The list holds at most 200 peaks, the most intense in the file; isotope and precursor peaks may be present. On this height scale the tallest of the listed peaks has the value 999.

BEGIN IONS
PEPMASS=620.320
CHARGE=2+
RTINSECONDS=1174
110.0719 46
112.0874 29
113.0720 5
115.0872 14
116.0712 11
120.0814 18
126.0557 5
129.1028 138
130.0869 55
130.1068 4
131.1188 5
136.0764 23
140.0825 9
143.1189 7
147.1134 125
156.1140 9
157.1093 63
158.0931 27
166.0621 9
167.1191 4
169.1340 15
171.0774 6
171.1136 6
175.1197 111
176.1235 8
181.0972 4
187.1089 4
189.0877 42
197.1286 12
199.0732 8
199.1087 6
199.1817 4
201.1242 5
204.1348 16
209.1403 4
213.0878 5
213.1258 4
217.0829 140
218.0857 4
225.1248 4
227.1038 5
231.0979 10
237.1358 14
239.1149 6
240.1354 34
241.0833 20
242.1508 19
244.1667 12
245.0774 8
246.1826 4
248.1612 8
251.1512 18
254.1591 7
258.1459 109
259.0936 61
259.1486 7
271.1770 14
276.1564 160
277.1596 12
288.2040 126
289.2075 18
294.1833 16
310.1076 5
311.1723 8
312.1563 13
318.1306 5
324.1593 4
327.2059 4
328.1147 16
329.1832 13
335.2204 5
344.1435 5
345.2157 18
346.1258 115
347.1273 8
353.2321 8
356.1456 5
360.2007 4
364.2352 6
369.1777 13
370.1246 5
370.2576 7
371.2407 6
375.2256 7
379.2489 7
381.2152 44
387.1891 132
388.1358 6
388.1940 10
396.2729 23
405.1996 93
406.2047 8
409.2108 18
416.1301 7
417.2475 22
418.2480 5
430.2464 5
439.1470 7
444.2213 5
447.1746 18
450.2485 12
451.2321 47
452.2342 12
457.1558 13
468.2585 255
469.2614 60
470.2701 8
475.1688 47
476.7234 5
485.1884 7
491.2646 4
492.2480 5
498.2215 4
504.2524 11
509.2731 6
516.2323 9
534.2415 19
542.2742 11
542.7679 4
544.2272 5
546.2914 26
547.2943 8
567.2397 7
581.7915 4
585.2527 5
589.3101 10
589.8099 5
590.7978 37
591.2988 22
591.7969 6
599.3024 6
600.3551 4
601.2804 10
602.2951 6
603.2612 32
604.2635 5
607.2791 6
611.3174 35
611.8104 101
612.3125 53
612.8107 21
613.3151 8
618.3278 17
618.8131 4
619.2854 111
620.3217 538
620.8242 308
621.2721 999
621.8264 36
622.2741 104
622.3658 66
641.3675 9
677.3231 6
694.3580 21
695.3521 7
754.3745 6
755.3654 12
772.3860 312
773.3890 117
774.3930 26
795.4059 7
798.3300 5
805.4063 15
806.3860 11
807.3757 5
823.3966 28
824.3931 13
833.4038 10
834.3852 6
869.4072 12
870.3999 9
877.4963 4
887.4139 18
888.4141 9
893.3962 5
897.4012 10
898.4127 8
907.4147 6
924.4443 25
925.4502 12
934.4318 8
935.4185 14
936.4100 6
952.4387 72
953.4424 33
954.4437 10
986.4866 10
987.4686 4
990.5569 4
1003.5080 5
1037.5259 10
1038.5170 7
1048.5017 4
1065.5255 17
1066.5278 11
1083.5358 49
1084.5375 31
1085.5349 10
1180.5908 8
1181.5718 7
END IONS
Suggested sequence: RPVDPEEELR (prob. 99%)
Modified residues: none; Cleavages seen: 8 of 9; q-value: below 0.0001; Neutral mass: 1238.625 Da
Explained peaks: 620.3217 is p(2+), 772.3860 is y6, 620.8242 is p(2+) 13C, 468.2585 is b4, 288.2040 is y2, 773.3890 is y6 13C, 175.1197 is y1, 611.8104 is p-17(2+), 952.4387 is b8, 157.1093 is y1-18, 469.2614 is b4 13C, 612.3125 is p-17(2+) 13C, 1083.5358 is y9, 451.2321 is b4-17, 611.3174 is p-18(2+), 953.4424 is b8 13C, 1084.5375 is y9 13C, 112.0874 is immonium R-17, 823.3966 is b7, 158.0931 is y1-17, 774.3930 is y6 13C2, 546.2914 is y4, 924.4443 is a8, 417.2475 is y3, 694.3580 is b6, 612.8107 is p-17(2+) 13C2, 409.2108 is internal PVDP, 289.2075 is y2 13C, 887.4139 is y7, 1065.5255 is b9, 271.1770 is y2-17, 237.1358 is b2-17, 935.4185 is b8-17, 824.3931 is b7 13C, 312.1563 is internal PVD, 925.4502 is a8 13C, 452.2342 is b4-17 13C, 755.3654 is y6-17, 450.2485 is b4-18, 869.4072 is y7-18, 542.2742 is y9(2+), 1066.5278 is b9 13C, 1085.5349 is y9 13C2, 954.4437 is b8 13C2, 1037.5259 is a9, 986.4866 is y8, 888.4141 is y7 13C, 176.1235 is y1 13C, 353.2321 is b3, 547.2943 is y4 13C, 934.4318 is b8-18, 613.3151 is p-17(2+) 13C3, 795.4059 is a7, 485.1884 is internal PEEE, 254.1591 is b2, 677.3231 is b6-17, 754.3745 is y6-18, 388.1358 is internal EEE, 335.2204 is b3-18, 418.2480 is y3 13C, 356.1456 is internal PEE, 370.1246 is internal EEE-18, 476.7234 is b8(2+), 1048.5017 is b9-17

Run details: Cleaved with trypsin. Tandem mass spectra were obtained by HCD.